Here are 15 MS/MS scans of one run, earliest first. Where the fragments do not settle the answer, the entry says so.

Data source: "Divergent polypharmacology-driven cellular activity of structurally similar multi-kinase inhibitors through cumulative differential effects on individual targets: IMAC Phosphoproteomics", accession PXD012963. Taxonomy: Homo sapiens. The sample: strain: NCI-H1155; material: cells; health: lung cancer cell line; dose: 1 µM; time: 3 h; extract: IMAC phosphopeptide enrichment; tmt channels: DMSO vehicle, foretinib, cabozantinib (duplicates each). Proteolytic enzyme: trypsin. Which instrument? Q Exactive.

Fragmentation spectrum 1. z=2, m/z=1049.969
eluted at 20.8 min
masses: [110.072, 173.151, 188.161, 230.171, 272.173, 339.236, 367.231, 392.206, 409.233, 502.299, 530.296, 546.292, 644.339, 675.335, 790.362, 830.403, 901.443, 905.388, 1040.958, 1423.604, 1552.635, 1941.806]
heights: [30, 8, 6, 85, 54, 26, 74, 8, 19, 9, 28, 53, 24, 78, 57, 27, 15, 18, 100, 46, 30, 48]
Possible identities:
#1 (tmt)-HYNGEAYEDDEHHPR as its M+1 isotope 99%
Fragment assignments:
- 110.072: imm. H
- 230.171: tag ion
- 272.173: y_2
- 339.236: a_1
- 367.231: b_1
- 392.206: y_3-17
- 409.233: y_3
- 502.299: a_2
- 530.296: b_2
- 546.292: y_4
- 644.339: b_3
- 675.335: y_5
- 790.362: y_6
- 830.403: b_5
- 901.443: b_6
- 905.388: y_7
- 1040.958: p-17^2+
- 1423.604: b_10
- 1552.635: b_11

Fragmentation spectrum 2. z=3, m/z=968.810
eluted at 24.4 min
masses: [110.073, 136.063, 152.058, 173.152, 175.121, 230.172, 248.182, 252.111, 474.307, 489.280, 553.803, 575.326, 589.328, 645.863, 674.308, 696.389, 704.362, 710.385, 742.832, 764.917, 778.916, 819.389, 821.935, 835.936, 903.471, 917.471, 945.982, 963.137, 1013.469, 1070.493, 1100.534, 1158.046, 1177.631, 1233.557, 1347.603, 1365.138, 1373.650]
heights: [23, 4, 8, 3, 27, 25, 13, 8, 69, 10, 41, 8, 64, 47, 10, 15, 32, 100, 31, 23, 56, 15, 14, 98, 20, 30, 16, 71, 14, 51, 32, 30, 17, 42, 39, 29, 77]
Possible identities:
#1 (tmt)-C(cam)TK(tmt)EEAIEHNYGGHDDDLSVR as its M+1 isotope 99%
Fragment assignments:
- 110.073: imm. H
- 175.121: y_1
- 230.172: tag ion
- 252.111: HN internal
- 474.307: y_4
- 489.280: b_4^2+
- 553.803: b_5^2+
- 589.328: y_5
- 645.863: b_7^2+
- 674.308: y_12^2+
- 704.362: y_6
- 710.385: b_8^2+
- 742.832: y_13^2+
- 778.916: b_9^2+
- 819.389: y_7
- 835.936: b_10^2+
- 917.471: b_11^2+
- 945.982: b_12^2+
- 1013.469: y_9
- 1070.493: y_10
- 1100.534: b_15^2+
- 1158.046: b_16^2+
- 1177.631: b_6
- 1233.557: y_11
- 1347.603: y_12

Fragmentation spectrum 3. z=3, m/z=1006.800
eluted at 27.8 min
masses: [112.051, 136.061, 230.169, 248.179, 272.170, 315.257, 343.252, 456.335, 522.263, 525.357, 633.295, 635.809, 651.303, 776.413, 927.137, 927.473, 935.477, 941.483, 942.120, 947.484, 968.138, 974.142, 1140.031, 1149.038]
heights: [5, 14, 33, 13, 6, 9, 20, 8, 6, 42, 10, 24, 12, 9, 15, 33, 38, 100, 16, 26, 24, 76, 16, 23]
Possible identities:
#1 (tmt)-IIS(ph)PGSSTPSSTRS(ph)PPPGRDESYPR as its M+1 isotope 50%
#2 (tmt)-IIS(ph)PGSST(ph)PSSTRSPPPGRDESYPR as its M+1 isotope 10%
#3 (tmt)-IIS(ph)PGSSTPSS(ph)TRSPPPGRDESYPR as its M+1 isotope 5%
#4 (tmt)-IIS(ph)PGSSTPS(ph)STRSPPPGRDESYPR as its M+1 isotope 5%
Same sequence; the site is what is uncertain.
Fragment assignments (best match):
- 230.169: tag ion
- 272.170: y_2
- 315.257: a_1
- 343.252: b_1
- 456.335: b_2
- 522.263: y_4
- 525.357: b_3-98
- 633.295: y_5-18
- 635.809: y_11^2+
- 651.303: y_5
- 1149.038: y_22-98^2+

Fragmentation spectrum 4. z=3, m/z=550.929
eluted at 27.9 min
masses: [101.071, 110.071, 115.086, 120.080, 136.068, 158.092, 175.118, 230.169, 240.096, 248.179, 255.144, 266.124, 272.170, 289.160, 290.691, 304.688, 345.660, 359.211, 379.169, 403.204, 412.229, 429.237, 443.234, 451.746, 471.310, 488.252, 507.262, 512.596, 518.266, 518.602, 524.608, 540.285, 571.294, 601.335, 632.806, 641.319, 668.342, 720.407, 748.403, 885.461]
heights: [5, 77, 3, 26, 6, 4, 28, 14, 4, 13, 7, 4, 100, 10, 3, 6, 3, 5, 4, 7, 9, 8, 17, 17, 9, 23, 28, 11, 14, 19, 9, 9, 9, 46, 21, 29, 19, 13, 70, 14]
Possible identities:
#1 (tmt)-EELFHQQGT(ph)PR 99%
Fragment assignments:
- 101.071: imm. Q
- 110.071: imm. H
- 120.080: imm. F
- 158.092: y_1-17
- 175.118: y_1
- 230.169: tag ion
- 255.144: y_2-17
- 266.124: HQ internal
- 272.170: y_2
- 359.211: b_1
- 403.204: y_7-98^2+
- 412.229: y_4-98
- 443.234: b_5^2+
- 488.252: b_2
- 507.262: b_6^2+
- 518.266: p-98^3+
- 518.602: p-98^3+ iso1
- 540.285: y_5-98
- 571.294: b_7^2+
- 601.335: b_3
- 641.319: b_9-98^2+
- 668.342: y_6-98
- 720.407: a_4
- 748.403: b_4
- 885.461: b_5

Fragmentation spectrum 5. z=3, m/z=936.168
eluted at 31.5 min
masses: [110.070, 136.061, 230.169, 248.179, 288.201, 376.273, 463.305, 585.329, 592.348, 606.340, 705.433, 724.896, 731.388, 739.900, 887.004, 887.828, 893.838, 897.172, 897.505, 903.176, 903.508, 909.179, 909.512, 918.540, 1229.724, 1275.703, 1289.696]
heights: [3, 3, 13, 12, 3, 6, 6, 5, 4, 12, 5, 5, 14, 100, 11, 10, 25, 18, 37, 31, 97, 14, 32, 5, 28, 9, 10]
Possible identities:
#1 (tmt)-GRLPNNSSRPST(ph)PTINVLESK(tmt) as its M+1 isotope 80%
#2 (tmt)-GRLPNNSSRPS(ph)TPTINVLESK(tmt) as its M+1 isotope 5%
Same sequence; the site is what is uncertain.
Fragment assignments (best match):
- 230.169: tag ion
- 376.273: y_1
- 463.305: y_2
- 592.348: y_3
- 606.340: b_9^2+
- 705.433: y_4
- 739.900: b_12-98^2+
- 903.176: p-98^3+
- 903.508: p-98^3+ iso1
- 918.540: y_6
- 1229.724: y_9

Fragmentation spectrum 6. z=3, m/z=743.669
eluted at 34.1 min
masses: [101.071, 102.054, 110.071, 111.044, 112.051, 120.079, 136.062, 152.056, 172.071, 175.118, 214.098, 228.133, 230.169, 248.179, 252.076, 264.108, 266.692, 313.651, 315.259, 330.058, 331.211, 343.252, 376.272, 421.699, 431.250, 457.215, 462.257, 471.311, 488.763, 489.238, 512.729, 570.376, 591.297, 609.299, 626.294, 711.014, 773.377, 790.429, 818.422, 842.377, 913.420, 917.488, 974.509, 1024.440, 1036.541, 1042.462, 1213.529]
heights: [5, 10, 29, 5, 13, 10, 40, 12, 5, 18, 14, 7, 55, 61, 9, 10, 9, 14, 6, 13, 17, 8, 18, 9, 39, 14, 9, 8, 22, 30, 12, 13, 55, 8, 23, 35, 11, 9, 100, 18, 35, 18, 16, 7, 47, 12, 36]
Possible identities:
#1 (tmt)-TMELNVGNEAS(ph)FHGQER as its M+1 isotope 99%
Fragment assignments:
- 101.071: imm. Q
- 102.054: imm. E
- 110.071: imm. H
- 120.079: imm. F
- 172.071: GN internal
- 175.118: y_1
- 228.133: LN internal
- 230.169: tag ion
- 313.651: y_5^2+
- 331.211: b_1
- 421.699: y_7-98^2+
- 457.215: y_8-98^2+
- 462.257: b_2
- 489.238: y_4
- 591.297: b_3
- 626.294: y_5
- 790.429: a_5
- 818.422: b_5
- 842.377: y_7-98
- 913.420: y_8-98
- 917.488: b_6
- 974.509: b_7
- 1042.462: y_9-98
- 1213.529: y_11-98

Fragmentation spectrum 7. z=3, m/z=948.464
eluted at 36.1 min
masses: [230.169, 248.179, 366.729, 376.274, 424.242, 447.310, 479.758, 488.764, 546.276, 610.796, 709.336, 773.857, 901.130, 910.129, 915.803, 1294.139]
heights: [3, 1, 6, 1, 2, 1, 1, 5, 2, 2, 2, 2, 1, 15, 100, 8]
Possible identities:
#1 (tmt)-RTIQEVLEEQS(ph)EDEDREAK(tmt) as its M+1 isotope 98%
Fragment assignments:
- 230.169: tag ion
- 366.729: y_4^2+
- 376.274: y_1
- 424.242: y_5^2+
- 447.310: y_2
- 479.758: y_6-18^2+
- 488.764: y_6^2+
- 546.276: y_7^2+
- 610.796: y_8^2+
- 709.336: y_10-98^2+
- 773.857: y_11-98^2+

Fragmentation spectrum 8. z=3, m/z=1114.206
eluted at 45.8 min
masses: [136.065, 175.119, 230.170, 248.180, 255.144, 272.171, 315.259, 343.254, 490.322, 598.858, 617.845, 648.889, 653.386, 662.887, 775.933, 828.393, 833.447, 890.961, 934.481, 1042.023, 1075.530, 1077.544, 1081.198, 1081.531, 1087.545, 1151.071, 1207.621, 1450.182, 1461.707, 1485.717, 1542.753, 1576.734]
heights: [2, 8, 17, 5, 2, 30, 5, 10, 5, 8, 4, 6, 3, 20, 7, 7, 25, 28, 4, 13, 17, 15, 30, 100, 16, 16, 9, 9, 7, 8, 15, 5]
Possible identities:
#1 (tmt)-IFYGEK(tmt)QPEDDSSQAFISTQNGS(ph)PR as its M+1 isotope 85%
#2 (tmt)-IFYGEK(tmt)QPEDDSSQAFIS(ph)TQNGSPR as its M+1 isotope 10%
#3 (tmt)-IFYGEK(tmt)QPEDDSSQAFIST(ph)QNGSPR as its M+1 isotope 5%
Same sequence; the site is what is uncertain.
Fragment assignments (best match):
- 175.119: y_1
- 230.170: tag ion
- 255.144: y_2-17
- 272.171: y_2
- 315.259: a_1
- 343.254: b_1
- 490.322: b_2
- 598.858: b_6^2+
- 653.386: b_3
- 662.887: b_7^2+
- 775.933: b_9^2+
- 828.393: y_8-98
- 833.447: b_10^2+
- 890.961: b_11^2+
- 934.481: b_12^2+
- 1042.023: b_14^2+
- 1077.544: b_15^2+
- 1151.071: b_16^2+
- 1207.621: b_17^2+
- 1450.182: y_24-98^2+
- 1461.707: y_14-98
- 1485.717: b_23-98^2+
- 1576.734: y_15-98

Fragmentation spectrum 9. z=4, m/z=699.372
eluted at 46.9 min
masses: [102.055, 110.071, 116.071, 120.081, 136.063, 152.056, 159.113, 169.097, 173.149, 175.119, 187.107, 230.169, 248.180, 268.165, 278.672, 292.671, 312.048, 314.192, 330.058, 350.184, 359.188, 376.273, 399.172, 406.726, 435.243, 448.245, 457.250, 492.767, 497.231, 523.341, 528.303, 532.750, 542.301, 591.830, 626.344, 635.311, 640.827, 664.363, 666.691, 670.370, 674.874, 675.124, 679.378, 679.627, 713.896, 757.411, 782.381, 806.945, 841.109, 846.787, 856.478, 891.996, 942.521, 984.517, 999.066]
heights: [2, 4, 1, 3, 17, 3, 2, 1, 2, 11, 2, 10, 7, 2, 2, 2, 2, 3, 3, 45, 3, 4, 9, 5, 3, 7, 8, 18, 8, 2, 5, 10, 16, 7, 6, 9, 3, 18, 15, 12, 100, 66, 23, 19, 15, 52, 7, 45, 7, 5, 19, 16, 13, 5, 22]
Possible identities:
#1 (tmt)-S(ph)REDLTAVVSVSTK(tmt)FPAYER as its M+1 isotope 99%
Fragment assignments:
- 102.055: imm. E
- 120.081: imm. F
- 159.113: VS-28 internal
- 169.097: PA internal
- 175.119: y_1
- 187.107: VS internal
- 230.169: tag ion
- 292.671: b_3-98^2+
- 350.184: b_4-98^2+
- 399.172: b_4^2+
- 406.726: b_5-98^2+
- 457.250: b_6-98^2+
- 492.767: b_7-98^2+
- 497.231: b_6-18^2+
- 532.750: b_7-18^2+
- 542.301: b_8-98^2+
- 591.830: b_9-98^2+
- 635.311: y_5
- 640.827: b_9^2+
- 664.363: y_9^2+
- 713.896: y_10^2+
- 757.411: y_11^2+
- 782.381: y_6
- 806.945: y_12^2+
- 856.478: y_13^2+
- 891.996: y_14^2+
- 942.521: y_15^2+
- 984.517: b_7-98
- 999.066: y_16^2+

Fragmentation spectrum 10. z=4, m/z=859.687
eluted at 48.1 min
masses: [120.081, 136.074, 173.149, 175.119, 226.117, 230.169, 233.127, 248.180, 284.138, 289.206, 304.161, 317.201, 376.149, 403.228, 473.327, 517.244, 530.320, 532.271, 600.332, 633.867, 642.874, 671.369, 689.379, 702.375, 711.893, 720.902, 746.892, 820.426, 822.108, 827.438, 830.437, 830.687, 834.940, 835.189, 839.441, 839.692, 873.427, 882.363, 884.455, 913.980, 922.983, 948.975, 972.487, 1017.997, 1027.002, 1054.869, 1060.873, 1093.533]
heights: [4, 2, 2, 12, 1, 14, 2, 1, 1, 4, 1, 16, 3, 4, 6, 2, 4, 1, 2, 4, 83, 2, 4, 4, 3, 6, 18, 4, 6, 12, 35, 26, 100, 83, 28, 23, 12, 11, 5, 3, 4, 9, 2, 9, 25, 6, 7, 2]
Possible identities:
#1 (tmt)-SPWASDFK(tmt)DFQESS(ph)PQK(tmt)GLEVER as its M+1 isotope 85%
#2 (tmt)-SPWASDFK(tmt)DFQES(ph)SPQK(tmt)GLEVER as its M+1 isotope 10%
Same sequence; the site is what is uncertain.
Fragment assignments (best match):
- 120.081: imm. F
- 175.119: y_1
- 226.117: PQ internal
- 230.169: tag ion
- 284.138: PW internal
- 289.206: a_1
- 304.161: y_2
- 317.201: b_1
- 403.228: y_3
- 530.320: y_7^2+
- 532.271: y_4
- 600.332: b_3
- 633.867: y_9-18^2+
- 642.874: y_9^2+
- 671.369: b_4
- 689.379: b_8^2+
- 702.375: y_6
- 720.902: y_11-98^2+
- 746.892: b_9^2+
- 820.426: b_10^2+
- 834.940: p-98^4+
- 835.189: p-98^4+ iso1
- 873.427: b_6
- 884.455: b_11^2+
- 922.983: y_14-98^2+
- 948.975: b_12^2+
- 1027.002: b_14-98^2+

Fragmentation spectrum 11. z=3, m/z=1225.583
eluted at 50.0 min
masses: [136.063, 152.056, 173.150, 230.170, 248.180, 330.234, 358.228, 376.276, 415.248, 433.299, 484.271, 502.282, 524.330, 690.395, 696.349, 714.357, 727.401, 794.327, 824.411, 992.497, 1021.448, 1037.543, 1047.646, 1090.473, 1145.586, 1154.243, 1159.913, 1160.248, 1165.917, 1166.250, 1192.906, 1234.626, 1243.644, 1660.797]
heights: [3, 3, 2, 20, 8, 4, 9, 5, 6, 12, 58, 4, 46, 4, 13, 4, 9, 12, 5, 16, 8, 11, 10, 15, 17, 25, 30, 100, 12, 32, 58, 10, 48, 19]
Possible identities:
#1 (tmt)-QGS(ph)PDQVS(ph)PVSEMTSTSLYQDK(tmt)QEGK(tmt) as its M+1 isotope 98%
Fragment assignments:
- 230.170: tag ion
- 330.234: a_1
- 358.228: b_1
- 376.276: y_1
- 415.248: b_2
- 433.299: y_2
- 484.271: b_3-98
- 524.330: y_5^2+
- 690.395: y_4
- 696.349: b_5-98
- 727.401: y_8^2+
- 794.327: b_5
- 824.411: b_6-98
- 1021.448: b_7
- 1037.543: y_14^2+
- 1047.646: y_5
- 1090.473: b_8-98
- 1145.586: y_16^2+
- 1234.626: y_18-18^2+
- 1243.644: y_18^2+

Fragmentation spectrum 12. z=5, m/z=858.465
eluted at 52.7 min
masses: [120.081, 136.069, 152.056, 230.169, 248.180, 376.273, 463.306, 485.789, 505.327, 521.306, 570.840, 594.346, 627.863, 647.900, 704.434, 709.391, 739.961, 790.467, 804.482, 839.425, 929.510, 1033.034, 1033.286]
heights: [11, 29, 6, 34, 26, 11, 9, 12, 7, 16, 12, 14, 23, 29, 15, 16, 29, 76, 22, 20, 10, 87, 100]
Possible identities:
#1 (tmt)-GK(tmt)YYAVNYPLRDGIDDESYEAIFK(tmt)PVMSK(tmt) as its M+3 isotope 90%
Fragment assignments:
- 120.081: imm. F
- 230.169: tag ion
- 376.273: y_1
- 463.306: y_2
- 485.789: b_4^2+
- 521.306: b_5^2+
- 570.840: b_6^2+
- 594.346: y_3
- 627.863: b_7^2+
- 647.900: y_7^2+
- 704.434: y_8^2+
- 709.391: b_8^2+
- 739.961: y_9^2+
- 790.467: y_5
- 804.482: y_10^2+

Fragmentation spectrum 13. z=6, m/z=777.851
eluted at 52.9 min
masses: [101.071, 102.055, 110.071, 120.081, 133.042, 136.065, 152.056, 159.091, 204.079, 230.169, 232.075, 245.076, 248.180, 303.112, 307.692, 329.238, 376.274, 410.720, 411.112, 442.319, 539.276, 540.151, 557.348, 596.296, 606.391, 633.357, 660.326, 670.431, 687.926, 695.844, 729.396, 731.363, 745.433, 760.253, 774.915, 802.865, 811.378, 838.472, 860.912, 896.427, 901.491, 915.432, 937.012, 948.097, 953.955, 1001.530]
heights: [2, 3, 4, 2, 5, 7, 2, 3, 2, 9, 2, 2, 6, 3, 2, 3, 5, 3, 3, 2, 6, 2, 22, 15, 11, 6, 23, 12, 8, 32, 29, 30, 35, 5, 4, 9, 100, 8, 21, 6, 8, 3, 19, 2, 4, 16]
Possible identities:
#1 (tmt)-VLDIPSK(tmt)YDWS(ph)GAEES(ph)DDENAVC(cam)AAQNC(cam)QRPC(cam)K(tmt) as its M+2 isotope 60%
#2 (tmt)-VLDIPSK(tmt)YDWS(ph)GAEES(ph)DDEN(deam)AVC(cam)AAQNC(cam)QRPC(cam)K(tmt) as its M+1 isotope 40%
The extra dalton could be deamidation or an isotope peak.
Fragment assignments (best match):
- 101.071: imm. Q
- 102.055: imm. E
- 133.042: imm. C(cam)
- 159.091: imm. W
- 204.079: C(cam)A-28 internal
- 230.169: tag ion
- 232.075: C(cam)A internal
- 245.076: DE internal
- 303.112: C(cam)AA internal
- 329.238: b_1
- 376.274: y_1
- 442.319: b_2
- 539.276: y_6^2+
- 557.348: b_3
- 596.296: y_7^2+
- 606.391: b_7^2+
- 633.357: y_3
- 660.326: y_8^2+
- 670.431: b_4
- 687.926: b_8^2+
- 695.844: y_9^2+
- 731.363: y_10^2+
- 745.433: b_9^2+
- 802.865: y_11-17^2+
- 811.378: y_11^2+
- 838.472: b_10^2+
- 860.912: y_12^2+
- 896.427: y_13^2+
- 901.491: b_12-98^2+
- 937.012: b_13-98^2+
- 1001.530: b_14-98^2+

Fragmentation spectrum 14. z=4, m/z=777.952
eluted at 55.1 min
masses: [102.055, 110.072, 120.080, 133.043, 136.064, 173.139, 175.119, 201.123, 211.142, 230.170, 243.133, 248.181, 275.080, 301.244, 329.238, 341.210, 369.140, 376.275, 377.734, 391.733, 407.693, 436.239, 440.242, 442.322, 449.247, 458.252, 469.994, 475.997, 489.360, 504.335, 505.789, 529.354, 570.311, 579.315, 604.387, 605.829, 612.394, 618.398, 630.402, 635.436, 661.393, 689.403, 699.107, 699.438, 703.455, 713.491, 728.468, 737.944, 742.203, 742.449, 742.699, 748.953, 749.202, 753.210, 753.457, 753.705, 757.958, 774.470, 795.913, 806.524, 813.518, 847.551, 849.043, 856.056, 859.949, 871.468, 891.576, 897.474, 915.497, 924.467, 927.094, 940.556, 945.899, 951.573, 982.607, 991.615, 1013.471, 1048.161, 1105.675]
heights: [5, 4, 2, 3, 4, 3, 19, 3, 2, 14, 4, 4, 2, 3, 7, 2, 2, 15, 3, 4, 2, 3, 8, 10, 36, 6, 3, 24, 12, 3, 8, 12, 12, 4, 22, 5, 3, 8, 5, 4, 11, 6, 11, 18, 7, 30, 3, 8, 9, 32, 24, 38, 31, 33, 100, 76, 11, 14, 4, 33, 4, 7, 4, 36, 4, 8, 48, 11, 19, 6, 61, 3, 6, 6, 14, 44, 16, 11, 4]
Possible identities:
#1 (tmt)-VLSTS(ph)TDLEAAVADALK(tmt)K(tmt)PVRR as its M+1 isotope 65%
#2 (tmt)-VLSTST(ph)DLEAAVADALK(tmt)K(tmt)PVRR as its M+1 isotope 35%
Same sequence; the site is what is uncertain.
Fragment assignments (best match):
- 102.055: imm. E
- 175.119: y_1
- 201.123: LS internal
- 230.170: tag ion
- 243.133: LE internal
- 301.244: a_1
- 329.238: b_1
- 442.322: b_2
- 475.997: y_8^3+
- 529.354: b_3
- 612.394: b_4-18
- 618.398: y_13^3+
- 630.402: b_4
- 699.107: y_15^3+
- 699.438: y_15^3+ iso1
- 713.491: y_8^2+
- 753.210: p-98^4+
- 753.457: p-98^4+ iso1
- 753.705: p-98^4+ iso2
- 806.524: y_10^2+
- 847.551: y_11-17^2+
- 856.056: y_11^2+
- 891.576: y_12^2+
- 915.497: b_7-98
- 927.094: y_13^2+
- 982.607: y_14-18^2+
- 991.615: y_14^2+
- 1013.471: b_7
- 1048.161: y_15^2+
- 1105.675: y_16^2+

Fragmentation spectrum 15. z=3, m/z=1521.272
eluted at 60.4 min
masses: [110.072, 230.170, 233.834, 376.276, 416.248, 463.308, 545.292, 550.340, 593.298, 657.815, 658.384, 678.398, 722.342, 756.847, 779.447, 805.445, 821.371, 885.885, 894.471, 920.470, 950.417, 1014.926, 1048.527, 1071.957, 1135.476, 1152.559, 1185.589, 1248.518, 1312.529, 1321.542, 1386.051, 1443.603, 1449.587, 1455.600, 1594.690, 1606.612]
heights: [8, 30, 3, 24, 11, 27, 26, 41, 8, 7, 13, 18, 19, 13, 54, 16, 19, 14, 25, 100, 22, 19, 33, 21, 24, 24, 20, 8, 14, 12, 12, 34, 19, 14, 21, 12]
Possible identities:
#1 (tmt)-WELFDQHEES(ph)EEEENQNQEEES(ph)EDEEDTQSSK(tmt) as its M+1 isotope 80%
#2 (tmt)-WELFDQHEES(ph)EEEENQN(deam)QEEES(ph)EDEEDTQSSK(tmt) 10%
The extra dalton could be deamidation or an isotope peak.
Fragment assignments (best match):
- 110.072: imm. H
- 230.170: tag ion
- 376.276: y_1
- 416.248: b_1
- 463.308: y_2
- 545.292: b_2
- 550.340: y_3
- 593.298: b_7^2+
- 657.815: b_8^2+
- 678.398: y_4
- 722.342: b_9^2+
- 756.847: b_10-98^2+
- 779.447: y_5
- 805.445: b_4
- 821.371: b_11-98^2+
- 894.471: y_6
- 920.470: b_5
- 950.417: b_13-98^2+
- 1048.527: b_6
- 1071.957: b_15-98^2+
- 1152.559: y_8
- 1185.589: b_7
- 1594.690: y_12-98